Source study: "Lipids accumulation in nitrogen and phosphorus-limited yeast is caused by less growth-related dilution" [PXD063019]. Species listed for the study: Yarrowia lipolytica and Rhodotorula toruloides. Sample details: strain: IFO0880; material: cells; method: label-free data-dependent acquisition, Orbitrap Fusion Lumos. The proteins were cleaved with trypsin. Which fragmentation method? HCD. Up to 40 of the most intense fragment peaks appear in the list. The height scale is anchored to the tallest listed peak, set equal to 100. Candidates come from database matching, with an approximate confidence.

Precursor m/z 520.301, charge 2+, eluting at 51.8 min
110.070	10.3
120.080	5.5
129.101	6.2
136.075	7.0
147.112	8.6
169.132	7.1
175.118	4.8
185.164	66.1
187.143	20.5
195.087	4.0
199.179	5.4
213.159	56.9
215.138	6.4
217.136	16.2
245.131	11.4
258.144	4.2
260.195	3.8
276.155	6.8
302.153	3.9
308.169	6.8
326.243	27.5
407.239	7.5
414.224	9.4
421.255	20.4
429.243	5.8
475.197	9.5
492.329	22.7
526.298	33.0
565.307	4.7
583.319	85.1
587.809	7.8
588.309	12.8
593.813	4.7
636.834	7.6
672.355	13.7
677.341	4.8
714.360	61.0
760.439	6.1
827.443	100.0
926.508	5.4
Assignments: 147.11 is y(1), 429.24 is y(5), 526.30 is y(6), 583.32 is y(7), 714.36 is y(8), 827.44 is y(9), 414.22 is y(9)^2, 926.51 is y(10), 213.16 is b(2), 326.24 is b(3), 129.10 is y(1)-18, 258.14 is y(3)-17, 185.16 is a(2), 217.14 is int LM-28, 245.13 is int LM, 302.15 is int LMG
Likeliest peptide: LVLMGPPGAGK
Match confidence: 0.99
Also possible: none
Calculated mass: 1038.5896 Da
Matched intensity: 70%
Cleavages seen: 7 of 10
Neutral mass: 1038.587 Da